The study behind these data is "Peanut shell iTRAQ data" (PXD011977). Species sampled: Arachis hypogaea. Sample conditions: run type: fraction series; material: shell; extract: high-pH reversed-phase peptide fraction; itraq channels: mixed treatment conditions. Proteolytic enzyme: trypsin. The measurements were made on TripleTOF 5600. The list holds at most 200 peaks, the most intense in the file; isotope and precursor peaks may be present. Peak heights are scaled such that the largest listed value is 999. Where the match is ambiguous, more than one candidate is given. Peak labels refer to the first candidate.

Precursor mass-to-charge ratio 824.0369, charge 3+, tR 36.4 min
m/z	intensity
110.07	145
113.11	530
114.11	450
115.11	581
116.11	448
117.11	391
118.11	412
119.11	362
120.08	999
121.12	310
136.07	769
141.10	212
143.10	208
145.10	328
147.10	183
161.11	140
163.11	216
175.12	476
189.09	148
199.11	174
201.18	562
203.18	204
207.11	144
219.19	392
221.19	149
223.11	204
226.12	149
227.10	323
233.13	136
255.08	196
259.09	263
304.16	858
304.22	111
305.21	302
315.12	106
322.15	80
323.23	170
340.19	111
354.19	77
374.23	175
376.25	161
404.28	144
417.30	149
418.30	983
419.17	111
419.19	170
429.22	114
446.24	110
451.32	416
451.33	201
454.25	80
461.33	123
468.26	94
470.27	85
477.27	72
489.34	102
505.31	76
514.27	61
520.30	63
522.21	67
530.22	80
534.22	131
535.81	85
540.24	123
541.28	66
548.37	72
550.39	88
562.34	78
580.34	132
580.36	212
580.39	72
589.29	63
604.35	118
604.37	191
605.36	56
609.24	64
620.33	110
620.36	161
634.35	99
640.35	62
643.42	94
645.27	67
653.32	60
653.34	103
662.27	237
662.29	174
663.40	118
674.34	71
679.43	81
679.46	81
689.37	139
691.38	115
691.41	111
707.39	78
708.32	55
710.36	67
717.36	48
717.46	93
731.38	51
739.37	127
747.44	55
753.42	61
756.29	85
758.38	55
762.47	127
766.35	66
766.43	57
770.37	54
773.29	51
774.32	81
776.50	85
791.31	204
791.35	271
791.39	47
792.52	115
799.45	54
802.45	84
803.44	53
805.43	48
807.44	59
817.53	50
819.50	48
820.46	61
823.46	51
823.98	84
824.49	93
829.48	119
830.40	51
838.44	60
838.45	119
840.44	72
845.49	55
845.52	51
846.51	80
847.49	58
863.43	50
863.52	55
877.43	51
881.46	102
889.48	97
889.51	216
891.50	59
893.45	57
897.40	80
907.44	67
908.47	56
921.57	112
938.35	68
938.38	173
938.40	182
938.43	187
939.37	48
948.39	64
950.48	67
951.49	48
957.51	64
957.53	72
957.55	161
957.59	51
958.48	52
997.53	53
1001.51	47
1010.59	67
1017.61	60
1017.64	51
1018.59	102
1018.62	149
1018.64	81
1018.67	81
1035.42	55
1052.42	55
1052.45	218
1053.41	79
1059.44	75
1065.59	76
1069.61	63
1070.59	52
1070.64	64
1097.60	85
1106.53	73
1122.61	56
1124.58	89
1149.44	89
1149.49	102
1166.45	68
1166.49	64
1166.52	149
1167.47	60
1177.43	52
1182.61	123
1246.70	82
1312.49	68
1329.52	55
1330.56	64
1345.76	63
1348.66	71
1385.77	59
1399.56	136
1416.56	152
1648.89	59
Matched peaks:
175.12 → y1 +R
304.16 → y2 +E
419.19 → y3 +D
534.22 → y4 +D
662.27 → y5 +Q
791.31 → y6 +E
938.38 → y7 +F
1052.42 → y8 +N
1166.45 → y9 +N
1329.52 → y10 +Y
1416.56 → y11 +S
620.36 → b3 +(itraq8)-SLD
707.39 → b4 +S
820.46 → b5 +L
773.29 → y6-H2O
1035.42 → y8-NH3
1149.44 → y9-NH3
1312.49 → y10-NH3
1399.56 → y11-NH3
689.37 → b4-H2O
802.45 → b5-H2O
889.48 → b6-H2O
136.07 → Imm-Y
305.21 → cleaved tag
113.11 → reporter
114.11 → reporter
115.11 → reporter
116.11 → reporter
117.11 → reporter
118.11 → reporter
119.11 → reporter
121.12 → reporter
Likeliest peptide: (itraq8)-SLDSLSFSYNNFEQDDER (prob. 99%)
Molecular formula: C99[13C]7H156N27[15N]O40
Monoisotopic mass: 2469.1239 Da
Precursor error: -14.2 ppm
Measured neutral mass: 2469.089 Da
Peptide ends: one end was not made by the enzyme